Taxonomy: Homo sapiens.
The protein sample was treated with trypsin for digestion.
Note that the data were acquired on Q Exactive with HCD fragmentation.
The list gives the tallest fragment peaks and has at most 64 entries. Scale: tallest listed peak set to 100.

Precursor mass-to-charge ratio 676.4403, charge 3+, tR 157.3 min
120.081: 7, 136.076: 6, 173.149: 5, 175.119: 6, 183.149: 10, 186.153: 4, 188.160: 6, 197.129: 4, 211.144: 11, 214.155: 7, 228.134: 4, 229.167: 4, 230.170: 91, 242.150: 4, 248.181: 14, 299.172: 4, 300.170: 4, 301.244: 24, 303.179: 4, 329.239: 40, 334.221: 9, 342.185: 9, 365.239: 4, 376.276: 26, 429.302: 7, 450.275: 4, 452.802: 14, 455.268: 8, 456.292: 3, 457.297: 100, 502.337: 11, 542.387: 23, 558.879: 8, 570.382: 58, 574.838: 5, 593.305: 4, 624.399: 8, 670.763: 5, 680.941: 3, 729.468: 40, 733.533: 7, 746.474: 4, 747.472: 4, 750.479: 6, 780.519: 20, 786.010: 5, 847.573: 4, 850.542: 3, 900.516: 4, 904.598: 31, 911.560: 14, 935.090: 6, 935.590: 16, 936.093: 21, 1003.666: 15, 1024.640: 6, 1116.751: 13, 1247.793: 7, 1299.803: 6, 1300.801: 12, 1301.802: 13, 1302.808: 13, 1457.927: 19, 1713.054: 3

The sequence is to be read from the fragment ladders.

The precursor appears at m/z 676.4403 with charge 3+; its neutral mass is 2026.299 Da.

Here is the y series, read from the C-terminus and starting from water plus a proton (19.018):
y1 376.276: +357.258 = K(+229.16)
y2 733.533: +357.257 = K(+229.16)
y3 847.573: +114.040 = N
y4 904.598: +57.025 = G
y5 1003.666: +99.068 = V
y6 1116.751: +113.085 = L/I
y7 1247.793: +131.042 = M
y9 1457.927: +210.134 = possibly L/I + P (order not shown)
Delta (MH+ - last y): 569.38 = an unread stretch

Reading from the N-terminal end, the b series starts at a proton (1.007):
b1 329.239: +328.232 = V with the terminal +229.16
b2 457.297: +128.058 = Q
b3 570.382: +113.085 = L/I
b5 780.519: +210.137 = possibly L/I + P (order not shown)
b6 911.560: +131.041 = M
b7 1024.640: +113.080 = L/I

These steps get as far as (tmt)-VQL{210.137}MLVGNK(tmt)K(tmt), leaving the gaps open. L stands for leucine or isoleucine, which have the same mass.

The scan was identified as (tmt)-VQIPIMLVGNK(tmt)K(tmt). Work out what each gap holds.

Gap 210.137 -> PI (210.137)
Calculated mass 2026.295 Da; observed 2026.299 Da.

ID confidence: very high
Ion assignments: 183.149 is internal IP-CO; 211.144 is internal IP; 214.155 is internal QI-CO; 230.170 is whole tag; 242.150 is internal QI; 301.244 is a1; 329.239 is b1; 342.185 is internal PIM; 376.276 is y1; 429.302 is a2; 452.802 is y4²⁺; 455.268 is internal IPIM; 457.297 is b2; 502.337 is y5²⁺; 542.387 is a3; 558.879 is y6²⁺; 570.382 is b3; 624.399 is y7²⁺; 670.763 is prec-NH3³⁺; 680.941 is y8²⁺; 729.468 is y9²⁺; 733.533 is y2; 780.519 is b5; 786.010 is y10²⁺; 847.573 is y3; 904.598 is y4; 911.560 is b6; 1003.666 is y5; 1024.640 is b7; 1116.751 is y6; 1247.793 is y7; 1457.927 is y9